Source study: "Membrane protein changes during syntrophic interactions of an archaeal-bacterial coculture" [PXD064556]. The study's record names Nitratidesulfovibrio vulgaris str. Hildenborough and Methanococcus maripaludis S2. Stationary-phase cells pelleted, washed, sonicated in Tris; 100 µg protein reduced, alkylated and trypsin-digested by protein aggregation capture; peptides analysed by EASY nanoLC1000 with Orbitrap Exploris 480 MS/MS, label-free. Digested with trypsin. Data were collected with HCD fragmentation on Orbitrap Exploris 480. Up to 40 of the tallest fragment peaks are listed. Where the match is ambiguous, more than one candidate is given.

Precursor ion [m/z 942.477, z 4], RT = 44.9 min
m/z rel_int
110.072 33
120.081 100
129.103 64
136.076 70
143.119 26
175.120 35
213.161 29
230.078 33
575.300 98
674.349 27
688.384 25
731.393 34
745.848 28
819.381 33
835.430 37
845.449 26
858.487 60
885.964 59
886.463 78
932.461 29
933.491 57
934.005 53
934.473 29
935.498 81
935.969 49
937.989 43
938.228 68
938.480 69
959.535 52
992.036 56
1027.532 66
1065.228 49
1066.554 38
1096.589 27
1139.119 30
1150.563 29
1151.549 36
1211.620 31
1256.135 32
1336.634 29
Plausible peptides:
1. NDDTEIYRPSDIAFFLVTHAHIDHTGLLPAMTR (highly likely, 90%)
Modified residues: none | Share of listed intensity explained: 66% | Bond coverage: 15 of 32 | Protein match: Metallo-beta-lactamase family protein (DVU_1530, Q72BV4) | Protein's organism: Nitratidesulfovibrio vulgaris | Precursor neutral mass: 3765.879 Da | Residues whose order the peaks leave open: N1-D2, D3-A13, H19-A20, H21-I22, G26-L27, P29-T32
Annotation:
175.120,y1
575.300,y5
688.384,y6
858.487,y8
959.535,y9
1096.589,y10
1211.620,y11
731.393,y13²⁺
835.430,y15²⁺
885.964,y16²⁺
935.498,y17²⁺
992.036,y18²⁺
1139.119,y20²⁺
230.078,b2
745.848,b13²⁺
819.381,b14²⁺
937.989,precursor-H2O⁴⁺
938.228,precursor-NH3⁴⁺
213.161,internal-LV
110.072,imm(H)
120.081,imm(F)
136.076,imm(Y)
886.463,y16²⁺+i
938.480,precursor-NH3⁴⁺+i